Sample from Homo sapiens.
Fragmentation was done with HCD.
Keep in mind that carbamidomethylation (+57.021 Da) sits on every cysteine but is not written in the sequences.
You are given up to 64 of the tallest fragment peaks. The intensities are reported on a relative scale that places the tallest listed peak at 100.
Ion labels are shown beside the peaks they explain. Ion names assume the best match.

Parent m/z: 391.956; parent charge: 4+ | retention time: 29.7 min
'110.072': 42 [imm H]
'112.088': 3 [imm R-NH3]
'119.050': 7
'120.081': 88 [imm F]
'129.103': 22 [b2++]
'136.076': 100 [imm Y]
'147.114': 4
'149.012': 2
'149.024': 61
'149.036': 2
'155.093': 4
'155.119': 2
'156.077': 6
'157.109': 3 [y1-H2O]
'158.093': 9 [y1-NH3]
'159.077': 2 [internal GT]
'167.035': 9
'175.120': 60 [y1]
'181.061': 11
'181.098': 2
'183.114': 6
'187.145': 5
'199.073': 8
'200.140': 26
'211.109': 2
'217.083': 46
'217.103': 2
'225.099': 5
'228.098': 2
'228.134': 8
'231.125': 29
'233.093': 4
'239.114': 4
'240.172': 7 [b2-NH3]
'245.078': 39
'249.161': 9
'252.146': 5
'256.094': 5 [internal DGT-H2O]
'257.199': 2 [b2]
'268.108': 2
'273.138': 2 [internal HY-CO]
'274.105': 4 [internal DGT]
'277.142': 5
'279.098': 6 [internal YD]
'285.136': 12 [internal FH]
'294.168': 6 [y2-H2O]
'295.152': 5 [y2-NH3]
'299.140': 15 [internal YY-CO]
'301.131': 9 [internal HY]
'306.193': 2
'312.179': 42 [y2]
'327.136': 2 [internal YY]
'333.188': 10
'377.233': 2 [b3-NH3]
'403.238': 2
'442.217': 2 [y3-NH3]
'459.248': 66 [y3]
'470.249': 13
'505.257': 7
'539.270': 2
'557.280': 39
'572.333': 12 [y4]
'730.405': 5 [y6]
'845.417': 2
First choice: KKHYYDGTIFHR [firm]
Formula: C73H105N21O18 | Calculated mass: 1563.7946 Da | Intensity explained: 57% | From protein: RING-type E3 ubiquitin-protein ligase PPIL2 (PPIL2, Q13356) | Position in protein: 312-323 | Species: Homo sapiens